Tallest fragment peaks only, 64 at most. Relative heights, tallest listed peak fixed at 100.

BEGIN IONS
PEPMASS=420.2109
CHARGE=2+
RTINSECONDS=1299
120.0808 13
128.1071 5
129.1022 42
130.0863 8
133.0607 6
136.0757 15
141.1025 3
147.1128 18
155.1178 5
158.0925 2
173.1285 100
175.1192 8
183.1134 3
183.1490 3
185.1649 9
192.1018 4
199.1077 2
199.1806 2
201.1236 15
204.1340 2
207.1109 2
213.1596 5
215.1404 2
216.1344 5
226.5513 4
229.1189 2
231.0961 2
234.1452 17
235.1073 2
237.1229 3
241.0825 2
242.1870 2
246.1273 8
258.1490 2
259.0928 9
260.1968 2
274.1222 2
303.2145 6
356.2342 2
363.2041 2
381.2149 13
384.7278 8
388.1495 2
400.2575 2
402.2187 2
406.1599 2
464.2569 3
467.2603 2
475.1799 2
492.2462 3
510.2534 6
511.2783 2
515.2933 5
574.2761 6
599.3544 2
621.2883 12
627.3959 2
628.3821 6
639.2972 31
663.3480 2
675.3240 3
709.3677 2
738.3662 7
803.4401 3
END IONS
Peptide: TVEEFSK
Certainty: 99%
Could also be: n/a
Modified residues: none | Chemical formula: C37H58N8O14 | Precursor mass error: -0.0 ppm | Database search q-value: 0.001 | From protein: Glycosyltransferase (Ferpe_1942, H9UEP8) | Protein's organism: Fervidobacterium pennivorans | Measured neutral mass: 838.407 Da | Order not fixed by the main ion series: none
Assignments: 147.1128 is y1, 234.1452 is y2, 381.2149 is y3, 510.2534 is y4, 639.2972 is y5, 738.3662 is y6, 201.1236 is b2, 129.1022 is y1-H2O, 130.0863 is y1-NH3, 216.1344 is y2-H2O, 363.2041 is y3-H2O, 492.2462 is y4-H2O, 621.2883 is y5-H2O, 183.1134 is b2-H2O, 173.1285 is a2, 207.1109 is int(FS-CO), 229.1189 is int(VE), 231.0961 is int(EE-CO), 235.1073 is int(FS), 241.0825 is int(EE-H2O), 259.0928 is int(EE), 388.1495 is int(EEF-H2O), 406.1599 is int(EEF), 120.0808 is immonium F

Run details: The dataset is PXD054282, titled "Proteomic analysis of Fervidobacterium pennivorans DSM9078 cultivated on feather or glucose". Source species: Fervidobacterium pennivorans DSM 9078. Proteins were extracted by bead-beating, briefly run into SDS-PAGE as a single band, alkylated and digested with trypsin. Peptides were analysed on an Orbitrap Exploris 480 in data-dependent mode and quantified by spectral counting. The sample: strain: DSM 9078; genome: CP003260. The enzyme used for digestion was trypsin. Mass spectrometer used: Orbitrap Exploris 480.